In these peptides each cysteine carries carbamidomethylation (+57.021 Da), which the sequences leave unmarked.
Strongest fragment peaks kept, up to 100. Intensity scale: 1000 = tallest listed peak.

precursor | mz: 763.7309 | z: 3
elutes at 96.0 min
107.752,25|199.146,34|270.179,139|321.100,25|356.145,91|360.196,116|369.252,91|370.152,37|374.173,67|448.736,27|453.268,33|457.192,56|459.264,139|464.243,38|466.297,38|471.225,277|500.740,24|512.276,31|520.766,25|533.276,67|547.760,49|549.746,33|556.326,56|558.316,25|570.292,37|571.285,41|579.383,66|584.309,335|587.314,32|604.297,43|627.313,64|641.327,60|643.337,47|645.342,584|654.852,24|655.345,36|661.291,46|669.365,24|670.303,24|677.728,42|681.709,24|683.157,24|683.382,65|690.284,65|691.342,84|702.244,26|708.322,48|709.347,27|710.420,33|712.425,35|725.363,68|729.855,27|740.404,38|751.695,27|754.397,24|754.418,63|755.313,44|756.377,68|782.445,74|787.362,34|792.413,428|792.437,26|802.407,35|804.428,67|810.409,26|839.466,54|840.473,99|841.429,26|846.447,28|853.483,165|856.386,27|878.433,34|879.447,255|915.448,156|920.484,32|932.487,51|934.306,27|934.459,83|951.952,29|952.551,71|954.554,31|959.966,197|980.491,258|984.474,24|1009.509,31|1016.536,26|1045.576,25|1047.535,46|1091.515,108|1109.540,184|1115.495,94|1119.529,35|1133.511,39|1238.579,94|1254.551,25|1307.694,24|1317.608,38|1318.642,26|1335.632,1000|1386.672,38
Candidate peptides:
* VVAVPLM(+15.99)EIPEDTSFWVGQR (prob. 50%)
* VVAVPLMEIP(+15.99)EDTSFWVGQR (prob. 40%)
Precursor neutral mass: 2288.171 Da
Fragment ions under the best match: b2 at 199.15, b3 at 270.18, y3 at 360.20, b4 at 369.25, y4 at 459.26, b5 at 466.30, b6 at 579.38, y5 at 645.34, y12-NH3++ at 709.35, y6 at 792.41, y7 at 879.45, y16-H2O++ at 951.95, y8 at 980.49

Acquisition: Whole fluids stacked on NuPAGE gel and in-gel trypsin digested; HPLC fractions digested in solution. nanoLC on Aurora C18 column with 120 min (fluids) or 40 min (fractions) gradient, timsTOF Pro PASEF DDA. The peptides come from proteins digested with trypsin. Recorded on timsTOF Pro.